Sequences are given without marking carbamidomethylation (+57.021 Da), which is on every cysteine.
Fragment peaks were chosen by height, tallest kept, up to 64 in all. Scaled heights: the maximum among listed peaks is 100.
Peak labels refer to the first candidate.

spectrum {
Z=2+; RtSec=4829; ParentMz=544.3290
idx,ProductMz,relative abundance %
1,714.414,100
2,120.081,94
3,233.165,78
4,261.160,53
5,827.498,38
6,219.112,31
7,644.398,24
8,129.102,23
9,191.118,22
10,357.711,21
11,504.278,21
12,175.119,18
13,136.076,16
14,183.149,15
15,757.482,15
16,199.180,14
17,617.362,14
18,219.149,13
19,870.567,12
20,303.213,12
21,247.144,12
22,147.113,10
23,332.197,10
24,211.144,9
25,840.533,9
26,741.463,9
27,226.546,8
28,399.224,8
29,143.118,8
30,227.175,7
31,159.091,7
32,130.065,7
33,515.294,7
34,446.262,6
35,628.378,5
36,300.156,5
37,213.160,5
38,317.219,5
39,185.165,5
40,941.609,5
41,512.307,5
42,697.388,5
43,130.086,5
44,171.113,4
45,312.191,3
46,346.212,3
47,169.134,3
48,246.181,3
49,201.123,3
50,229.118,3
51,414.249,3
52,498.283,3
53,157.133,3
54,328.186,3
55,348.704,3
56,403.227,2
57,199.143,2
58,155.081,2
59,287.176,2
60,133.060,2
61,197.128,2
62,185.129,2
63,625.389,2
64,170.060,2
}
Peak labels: y1 +R = 175.12, y3 +VE = 403.23, y4 +T = 504.28, y5 +I = 617.36, y6 +P = 714.41, y6 2+ = 357.71, y7 +L = 827.50, y7 2+ = 414.25, b2 +FI = 261.16, y6-NH3 = 697.39, y6-H2O 2+ = 348.70, a2 = 233.17, int LP-CO = 183.15, int IL-CO = 199.18, int TV = 201.12, int LP = 211.14, int IL = 227.18, int VE = 229.12, int PIT = 312.19, immonium F = 120.08
Possible identities: {"FILPITVER": "secure"}
Elemental formula: C52H86N12O13 | Calculated mass: 1086.6437 Da | Mass error: -0.3 ppm | Share of listed intensity explained: 59% | Cleavages seen: 6 of 8 | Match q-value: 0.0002 | Species: Fervidobacterium pennivorans | Neutral mass: 1086.643 Da
Probable co-eluting peptide: FALIVVEAVK (2+), giving y1 = 147.11, b2 = 219.11, y2 = 246.18, y3 = 317.22, b3 = 332.20, y4 = 446.26, y6 = 644.40, y7 = 757.48, y8 = 870.57, y9 = 941.61

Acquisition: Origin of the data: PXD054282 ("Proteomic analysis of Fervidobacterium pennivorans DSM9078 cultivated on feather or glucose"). Sample source (organism): Fervidobacterium pennivorans DSM 9078. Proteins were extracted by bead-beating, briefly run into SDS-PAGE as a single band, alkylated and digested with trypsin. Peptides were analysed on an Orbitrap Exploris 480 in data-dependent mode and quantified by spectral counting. The sample: strain: DSM 9078; genome: CP003260. Cleaved with trypsin. Mass spectrometer: Orbitrap Exploris 480.